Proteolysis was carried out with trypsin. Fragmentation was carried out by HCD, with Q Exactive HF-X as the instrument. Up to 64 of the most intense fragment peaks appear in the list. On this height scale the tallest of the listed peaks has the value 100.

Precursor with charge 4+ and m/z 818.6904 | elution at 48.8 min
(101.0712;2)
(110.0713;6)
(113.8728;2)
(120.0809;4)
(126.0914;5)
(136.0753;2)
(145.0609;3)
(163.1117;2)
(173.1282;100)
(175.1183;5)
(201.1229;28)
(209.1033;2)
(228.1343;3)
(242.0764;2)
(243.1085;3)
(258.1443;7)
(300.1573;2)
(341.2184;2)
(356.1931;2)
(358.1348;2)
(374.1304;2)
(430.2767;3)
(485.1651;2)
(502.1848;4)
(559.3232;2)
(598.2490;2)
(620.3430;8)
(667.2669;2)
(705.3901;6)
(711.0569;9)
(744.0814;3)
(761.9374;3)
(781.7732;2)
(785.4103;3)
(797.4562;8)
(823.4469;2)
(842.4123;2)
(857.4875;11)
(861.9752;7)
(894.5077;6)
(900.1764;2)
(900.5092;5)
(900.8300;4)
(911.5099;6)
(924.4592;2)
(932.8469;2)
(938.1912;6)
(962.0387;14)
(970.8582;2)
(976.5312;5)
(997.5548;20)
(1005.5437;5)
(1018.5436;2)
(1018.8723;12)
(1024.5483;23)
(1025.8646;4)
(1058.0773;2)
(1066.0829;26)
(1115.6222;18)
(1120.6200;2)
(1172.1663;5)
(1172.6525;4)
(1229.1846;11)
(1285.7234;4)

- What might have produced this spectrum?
  SLGSDNQINIVHATVEALK(+42.01)GLQRPEEIAAR [firm]

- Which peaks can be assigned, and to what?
  101.0712 [Imm-Q], 110.0713 [Imm-H], 126.0914 [Imm-K(ac)-17], 145.0609 [internal GS], 173.1282 [a2], 175.1183 [y1], 201.1229 [b2], 209.1033 [internal HA], 228.1343 [internal IN], 243.1085 [internal NQ], 258.1443 [b3], 300.1573 [internal VEA], 341.2184 [internal INI], 356.1931 [internal NQI], 358.1348 [internal DNQ], 374.1304 [internal GSDN], 430.2767 [y4], 559.3232 [y5], 620.3430 [y11^2], 705.3901 [y12^2], 711.0569 [y19^3], 744.0814 [y20^3], 761.9374 [y13^2], 781.7732 [y21^3], 785.4103 [y7], 797.4562 [y14^2], 857.4875 [y23^3], 861.9752 [y15^2], 900.1764 [y24^3], 900.5092 [y24^3 13C], 911.5099 [y16^2], 938.1912 [y25^3], 962.0387 [y17^2], 976.5312 [y26^3], 997.5548 [y18^2], 1005.5437 [y27^3], 1024.5483 [y28^3], 1066.0829 [y19^2], 1115.6222 [y20^2], 1172.1663 [y21^2], 1229.1846 [y22^2], 1285.7234 [y23^2]

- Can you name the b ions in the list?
  b2 and b3.

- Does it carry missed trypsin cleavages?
  Zero missed sites.

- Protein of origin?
  Small ribosomal subunit protein uS5 (rpsE, P46790), residues 150 to 179.

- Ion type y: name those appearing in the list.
  y1, y4, y5, y7, y11, y12, y13, y14, y15, y16, y17, y18, y19, y20, y21, y22, y23, y24, y25, y26, y27 and y28.